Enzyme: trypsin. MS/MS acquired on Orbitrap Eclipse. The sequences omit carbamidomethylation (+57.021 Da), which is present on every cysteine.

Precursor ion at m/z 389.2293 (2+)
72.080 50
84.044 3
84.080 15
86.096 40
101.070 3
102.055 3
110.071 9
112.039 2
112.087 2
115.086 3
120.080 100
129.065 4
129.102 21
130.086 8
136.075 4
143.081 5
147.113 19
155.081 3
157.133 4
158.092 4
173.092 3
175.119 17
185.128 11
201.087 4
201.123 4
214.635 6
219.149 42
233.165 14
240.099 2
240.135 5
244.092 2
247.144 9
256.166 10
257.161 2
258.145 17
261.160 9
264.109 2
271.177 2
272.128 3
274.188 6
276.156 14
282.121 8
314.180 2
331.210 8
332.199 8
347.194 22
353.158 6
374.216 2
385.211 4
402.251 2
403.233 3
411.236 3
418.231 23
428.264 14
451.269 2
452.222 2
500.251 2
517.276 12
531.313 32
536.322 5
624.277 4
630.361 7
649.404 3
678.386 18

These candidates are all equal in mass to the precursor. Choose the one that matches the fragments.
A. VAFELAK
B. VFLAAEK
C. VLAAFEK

Candidate B: VFLAAEK.

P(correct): 99%
Marked peaks: 72.080 = imm V, 84.044 = imm E-H2O, 84.080 = imm K-NH3, 86.096 = imm L/I, 102.055 = imm E, 115.086 = int(AA-CO), 120.080 = imm F, 129.102 = y1-H2O, 130.086 = y1-NH3, 143.081 = int(AA), 147.113 = y1, 157.133 = int(LA-CO), 173.092 = int(AE-CO), 185.128 = int(LA), 201.087 = int(AE), 219.149 = a2, 233.165 = int(FL-CO), 247.144 = b2, 256.166 = int(LAA), 258.145 = y2-H2O, 261.160 = int(FL), 276.156 = y2, 332.199 = int(FLA), 347.194 = y3, 385.211 = int(LAAE), 403.233 = int(FLAA), 418.231 = y4, 531.313 = y5, 678.386 = y6
Probable co-eluting peptide: SGHAVGDIPGVR, 3+, precursor 388.88. Ions: 175.119 = y1, 274.188 = y2, 282.121 = b3, 331.210 = y3, 353.158 = b4, 428.264 = y4, 624.277 = b7